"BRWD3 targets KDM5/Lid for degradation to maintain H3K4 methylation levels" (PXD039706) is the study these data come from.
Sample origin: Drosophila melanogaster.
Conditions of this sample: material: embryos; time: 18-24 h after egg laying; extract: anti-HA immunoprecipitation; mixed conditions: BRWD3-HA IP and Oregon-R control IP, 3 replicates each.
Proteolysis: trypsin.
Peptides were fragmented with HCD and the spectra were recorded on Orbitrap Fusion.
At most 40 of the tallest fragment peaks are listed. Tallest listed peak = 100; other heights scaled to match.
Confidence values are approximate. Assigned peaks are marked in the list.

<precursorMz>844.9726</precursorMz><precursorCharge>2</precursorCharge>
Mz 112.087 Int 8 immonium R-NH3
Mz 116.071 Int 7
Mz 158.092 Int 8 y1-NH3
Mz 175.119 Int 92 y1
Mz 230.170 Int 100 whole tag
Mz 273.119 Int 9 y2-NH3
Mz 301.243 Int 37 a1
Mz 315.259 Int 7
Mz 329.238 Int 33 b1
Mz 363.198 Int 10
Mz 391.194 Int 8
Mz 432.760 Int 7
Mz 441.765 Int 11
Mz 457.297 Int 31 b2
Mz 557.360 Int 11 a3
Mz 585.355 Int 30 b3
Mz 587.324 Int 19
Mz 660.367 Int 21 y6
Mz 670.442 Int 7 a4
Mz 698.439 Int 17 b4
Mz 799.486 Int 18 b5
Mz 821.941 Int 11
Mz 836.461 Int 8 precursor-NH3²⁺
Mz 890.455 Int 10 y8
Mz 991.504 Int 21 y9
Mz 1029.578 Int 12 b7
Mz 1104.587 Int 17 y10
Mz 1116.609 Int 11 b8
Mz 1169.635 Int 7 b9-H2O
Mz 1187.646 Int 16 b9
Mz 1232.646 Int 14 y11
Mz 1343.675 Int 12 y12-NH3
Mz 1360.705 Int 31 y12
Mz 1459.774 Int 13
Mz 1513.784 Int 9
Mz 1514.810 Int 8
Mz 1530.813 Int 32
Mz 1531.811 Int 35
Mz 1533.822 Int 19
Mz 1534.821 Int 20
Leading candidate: (tmt)-VQQLTTESALVDR
Conf.: 99%
Competing matches: none
Formula: C69[13C]4H126N19[15N]O25 | Explained intensity: 73% | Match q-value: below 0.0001 | Protein: Protein transport protein Sec31A (Sec31, A0A0B4LEZ1) | Organism: Drosophila melanogaster | Stretches of unproven order: T6-E7, L10-D12